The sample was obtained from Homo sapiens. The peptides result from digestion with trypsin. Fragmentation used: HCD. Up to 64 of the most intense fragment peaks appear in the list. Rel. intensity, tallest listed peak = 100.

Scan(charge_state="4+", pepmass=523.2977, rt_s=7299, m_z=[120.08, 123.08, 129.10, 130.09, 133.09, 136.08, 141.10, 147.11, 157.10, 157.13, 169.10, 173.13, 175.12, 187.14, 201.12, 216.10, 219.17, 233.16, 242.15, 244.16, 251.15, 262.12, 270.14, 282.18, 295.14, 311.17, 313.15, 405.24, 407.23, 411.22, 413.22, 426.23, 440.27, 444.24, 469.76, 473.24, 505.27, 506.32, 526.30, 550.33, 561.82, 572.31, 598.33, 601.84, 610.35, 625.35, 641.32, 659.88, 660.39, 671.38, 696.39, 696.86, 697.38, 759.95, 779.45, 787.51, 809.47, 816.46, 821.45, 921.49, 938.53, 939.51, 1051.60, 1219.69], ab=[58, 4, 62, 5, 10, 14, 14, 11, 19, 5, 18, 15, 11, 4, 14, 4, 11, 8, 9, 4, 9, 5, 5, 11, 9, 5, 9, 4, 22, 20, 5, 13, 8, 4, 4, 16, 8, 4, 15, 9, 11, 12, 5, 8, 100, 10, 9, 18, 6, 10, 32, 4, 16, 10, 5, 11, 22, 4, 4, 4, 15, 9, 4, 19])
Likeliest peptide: [Carbamyl]-ISSIQSIVPALEIANAHRK [secure]
Monoisotopic mass: 2089.1644 Da; Error: -1.3 ppm; Explained intensity: 67%; Bonds covered: 13 of 18; Protein: 60 kDa heat shock protein, mitochondrial (HSPD1, P10809); Observed mass: 2089.162 Da
Matched peaks: y1 +K at 147.11; y3 +HR at 440.27; y5 +NA at 625.35; y6 +A at 696.39; y7 +I at 809.47; y7^2 at 405.24; y8 +E at 938.53; y8^2 at 469.76; y9 +L at 1051.60; y9^2 at 526.30; y10^2 +A at 561.82; y11 +P at 1219.69; y11^2 at 610.35; y11^3 at 407.23; y12^2 +V at 659.88; y14^2 +SI at 759.95; b1 +[Carbamyl]-I at 157.10; b4 +SSI at 444.24; b5 +Q at 572.31; y1-17 at 130.09; y8-17 at 921.49; y11-17^2 at 601.84; b3-18 at 313.15; b4-18 at 426.23; b6-18 at 641.32; a1 at 129.10; internal PA-28 at 141.10; internal PA at 169.10; internal SI-28 at 173.13; internal SI at 201.12; internal QS at 216.10; internal IQ at 242.15; internal PAL at 282.18; internal PALE at 411.22